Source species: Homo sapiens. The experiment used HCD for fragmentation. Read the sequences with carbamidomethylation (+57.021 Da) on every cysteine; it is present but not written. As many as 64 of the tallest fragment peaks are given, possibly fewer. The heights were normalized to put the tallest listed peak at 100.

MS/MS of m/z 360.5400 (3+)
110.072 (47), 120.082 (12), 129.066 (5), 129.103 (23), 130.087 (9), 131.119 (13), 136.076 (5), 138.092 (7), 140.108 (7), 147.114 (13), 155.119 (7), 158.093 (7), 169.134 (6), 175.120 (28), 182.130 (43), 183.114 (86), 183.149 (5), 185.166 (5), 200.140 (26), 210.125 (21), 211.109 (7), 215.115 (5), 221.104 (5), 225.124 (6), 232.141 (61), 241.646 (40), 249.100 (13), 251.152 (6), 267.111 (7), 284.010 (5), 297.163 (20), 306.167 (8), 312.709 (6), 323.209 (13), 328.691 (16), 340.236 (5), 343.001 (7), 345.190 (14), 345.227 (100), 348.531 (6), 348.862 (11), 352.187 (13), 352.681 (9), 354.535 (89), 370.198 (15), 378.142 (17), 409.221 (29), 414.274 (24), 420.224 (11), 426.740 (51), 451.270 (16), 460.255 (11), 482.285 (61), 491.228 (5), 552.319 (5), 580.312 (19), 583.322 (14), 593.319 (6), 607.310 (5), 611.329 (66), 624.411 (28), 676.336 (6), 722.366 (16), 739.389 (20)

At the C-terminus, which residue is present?
R, arginine.

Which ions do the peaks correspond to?
Imm-H 110.072
y1-17 158.093
y1 175.120
a2 200.140
b2-18 210.125
b2-17 211.109
y2-17 215.115
y2 232.141
y4(2+) 241.646
internal EH-18 249.100
internal HL 251.152
internal EH 267.111
y5-18(2+) 297.163
y5(2+) 306.167
b3-18 323.209
y3 345.227
precursor-18(3+) 354.535
y6(2+) 370.198
y7(2+) 426.740
b4-18 451.270
y4 482.285
b5-18 580.312
y5-18 593.319
y5 611.329
y6-17 722.366
y6 739.389

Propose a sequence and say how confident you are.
{"QVLQEHLGR": 0.99}

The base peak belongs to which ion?
At m/z 345.227: y3, corresponding to the last 3 residues (LGR), charge 1+.

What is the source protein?
Bone morphogenetic protein 7 (BMP7, P18075), residues 196 to 204.

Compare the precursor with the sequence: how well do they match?
That is an error of +9.1 ppm, since the calculated m/z is 360.5367.